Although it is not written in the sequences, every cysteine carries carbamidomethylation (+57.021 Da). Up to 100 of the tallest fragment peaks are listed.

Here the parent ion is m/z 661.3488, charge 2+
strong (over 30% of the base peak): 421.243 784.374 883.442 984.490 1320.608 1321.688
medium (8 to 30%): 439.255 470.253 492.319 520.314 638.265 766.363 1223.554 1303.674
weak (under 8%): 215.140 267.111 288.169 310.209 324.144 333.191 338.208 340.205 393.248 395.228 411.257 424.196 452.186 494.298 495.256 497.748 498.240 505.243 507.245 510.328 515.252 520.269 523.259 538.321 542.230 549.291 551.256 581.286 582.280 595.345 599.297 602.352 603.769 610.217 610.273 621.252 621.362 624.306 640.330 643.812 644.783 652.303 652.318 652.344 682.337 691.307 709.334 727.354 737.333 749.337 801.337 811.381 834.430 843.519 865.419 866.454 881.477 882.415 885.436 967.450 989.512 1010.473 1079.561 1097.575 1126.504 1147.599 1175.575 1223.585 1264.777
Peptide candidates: {"(pyro)-ELLTVGQEHWK": "moderate"}
Annotated peaks: internal-LT = 215.140 | internal-EH = 267.111 | a3 = 310.209 | internal-HW = 324.144 | y2 = 333.191 | b3 = 338.208 | a4 = 411.257 | b4-H2O = 421.243 | b4 = 439.255 | internal-GQEH = 452.186 | y3 = 470.253 | b9^2+ = 495.256 | a5 = 510.328 | b5-H2O = 520.314 | b5 = 538.321 | y9^2+ = 549.291 | y4-H2O = 581.286 | b6 = 595.345 | y4 = 599.297 | precursor-H2O^2+ = 652.344 | y5 = 727.354 | y6-H2O = 766.363 | y6 = 784.374 | b8-H2O = 834.430 | y7 = 883.442 | y8 = 984.490 | b9 = 989.512 | y9-H2O = 1079.561 | y9 = 1097.575 | b10 = 1175.575 | precursor = 1321.688

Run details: The sample was obtained from Mus musculus. Sample conditions: material: bone marrow myeloma cells; treatment: immunoprecipitation with anti-YBX1 antibody; extract: YBX1 immunoprecipitate, in-gel trypsin digest. The protease here was trypsin. Acquired on Q Exactive HF with CID.